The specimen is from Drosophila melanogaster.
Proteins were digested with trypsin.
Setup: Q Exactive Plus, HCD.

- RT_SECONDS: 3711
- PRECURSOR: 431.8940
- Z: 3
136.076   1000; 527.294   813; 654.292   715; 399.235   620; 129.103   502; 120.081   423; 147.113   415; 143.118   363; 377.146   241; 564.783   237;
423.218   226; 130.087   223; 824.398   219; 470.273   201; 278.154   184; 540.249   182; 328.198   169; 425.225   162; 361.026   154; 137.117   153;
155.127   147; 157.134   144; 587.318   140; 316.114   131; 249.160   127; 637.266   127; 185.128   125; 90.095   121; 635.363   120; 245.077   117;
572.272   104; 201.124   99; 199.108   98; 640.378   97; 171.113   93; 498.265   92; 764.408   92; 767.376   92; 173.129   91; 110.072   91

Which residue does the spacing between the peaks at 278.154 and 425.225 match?
Delta = 147.071; match: phenylalanine (F) (residue mass 147.068).

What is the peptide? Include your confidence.
KGAAAAGLNDFMK (confidence 0.99)

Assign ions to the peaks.
- y1+, 147.113
- y2+, 278.154
- y3+, 425.225
- y4+, 540.249
- y5+, 654.292
- y6+, 767.376
- y7+, 824.398
- b4+, 328.198
- b5+, 399.235
- b6+, 470.273
- b7+, 527.294
- b8+, 640.378
- y1-H2O+, 129.103
- y1-NH3+, 130.087
- y5-NH3+, 637.266
- internal-GL-CO, 143.118
- internal-GL, 171.113
- internal-NDF, 377.146
- F immonium, 120.081

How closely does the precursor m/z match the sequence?
m/z (calc) = 431.8922; error = +4.2 ppm.

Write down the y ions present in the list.
y1, y2, y3, y4, y5, y6 and y7.

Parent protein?
Stress-induced-phosphoprotein 1 (Stip1, Q9VPN5), residues 78 to 90.